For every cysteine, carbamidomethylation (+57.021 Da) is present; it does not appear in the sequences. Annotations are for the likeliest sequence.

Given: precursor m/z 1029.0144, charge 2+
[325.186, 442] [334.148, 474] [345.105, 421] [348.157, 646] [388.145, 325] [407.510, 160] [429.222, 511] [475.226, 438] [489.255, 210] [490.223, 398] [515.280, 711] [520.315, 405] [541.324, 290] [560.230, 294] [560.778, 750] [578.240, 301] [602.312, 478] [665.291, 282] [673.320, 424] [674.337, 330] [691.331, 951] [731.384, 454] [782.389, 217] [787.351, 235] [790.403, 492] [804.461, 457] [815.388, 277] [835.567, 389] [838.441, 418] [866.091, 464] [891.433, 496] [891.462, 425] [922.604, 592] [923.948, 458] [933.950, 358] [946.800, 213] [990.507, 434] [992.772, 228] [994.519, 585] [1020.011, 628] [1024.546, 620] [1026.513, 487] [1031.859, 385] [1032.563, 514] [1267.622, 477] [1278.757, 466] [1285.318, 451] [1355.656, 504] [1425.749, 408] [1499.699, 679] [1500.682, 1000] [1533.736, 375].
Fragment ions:
520.315  y4
560.230  b5-H2O
578.240  b5
673.320  b6-H2O
691.331  b6
731.384  y13-H2O^2
790.403  b7
804.461  y7
1020.011  prec-H2O^2
1024.546  y9
1267.622  y11
Possible sequences: {"DVFSELVQDGYGNLIIM(+15.99)K": "good"}
Modified residues: oxidation on M17
Calculated monoisotopic mass: 2056.0187 Da
Cleavages seen: 6 of 17
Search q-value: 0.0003

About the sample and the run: Organism(s): Arabidopsis thaliana. Sample details: extract: IgG bead affinity purification, in-gel tryptic digest. Cleavage enzyme: trypsin. The instrument in this experiment was maXis.